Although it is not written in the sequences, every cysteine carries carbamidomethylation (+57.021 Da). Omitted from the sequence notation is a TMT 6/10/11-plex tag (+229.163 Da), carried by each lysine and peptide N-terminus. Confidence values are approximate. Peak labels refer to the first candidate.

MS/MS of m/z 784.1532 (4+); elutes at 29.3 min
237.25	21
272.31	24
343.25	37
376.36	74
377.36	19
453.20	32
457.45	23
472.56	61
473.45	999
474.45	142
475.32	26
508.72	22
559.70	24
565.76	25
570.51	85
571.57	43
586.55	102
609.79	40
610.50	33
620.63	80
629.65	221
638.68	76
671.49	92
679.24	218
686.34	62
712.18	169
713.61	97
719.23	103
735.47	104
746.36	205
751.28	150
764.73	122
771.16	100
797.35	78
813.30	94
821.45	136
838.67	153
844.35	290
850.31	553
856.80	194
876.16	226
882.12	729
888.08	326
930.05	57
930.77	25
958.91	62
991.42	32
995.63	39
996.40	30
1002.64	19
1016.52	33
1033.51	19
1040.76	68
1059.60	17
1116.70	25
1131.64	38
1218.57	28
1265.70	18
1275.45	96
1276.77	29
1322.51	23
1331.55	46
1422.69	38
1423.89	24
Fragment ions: 376.36 [y1 +K] | 473.45 [y2 +P] | 237.25 [y2++] | 586.55 [y3 +L] | 679.24 [y8++] | 813.30 [y10++ +TS(+79.97)] | 856.80 [y11++ +S] | 930.05 [y12++ +F] | 620.63 [y12+++] | 457.45 [b3 +GGL] | 570.51 [b4 +L] | 671.49 [b5 +T] | 1016.52 [b8 +SEE] | 1131.64 [b9 +D] | 1218.57 [b10 +S] | 1422.69 [b12 +GF] | 712.18 [b12++] | 1116.70 [b17++] | 713.61 [y9-H3PO4++] | 629.65 [b11-H2O++] | 377.36 [y1 isotope] | 474.45 [y2 isotope] | 571.57 [b4 isotope]
Best candidate: GGLLTSEEDSGFSTS(+79.97)PKDNSLPK
Match confidence: 50%
Competing matches: GGLLTSEEDSGFSTSPKDNS(+79.97)LPK (confidence 35%); GGLLTSEEDSGFS(+79.97)TSPKDNSLPK (confidence 10%)
Protein's organism: Homo sapiens

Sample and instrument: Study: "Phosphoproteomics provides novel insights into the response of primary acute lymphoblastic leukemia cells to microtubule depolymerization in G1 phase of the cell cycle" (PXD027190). The sample was obtained from Homo sapiens. Experimental condition: strain: ALL-5 primary acute lymphoblastic leukemia cells; material: cells (G1 phase, elutriated); health: acute lymphoblastic leukemia; medium: Iscove's Modified Dulbecco's Medium with supplements; extract: phosphopeptide enriched (TiO2 and Fe-NTA). Proteins were subjected to digestion with trypsin. Mass spectrometer: Orbitrap Fusion Lumos. MS2 resolution: low (0.5 m/z tolerance).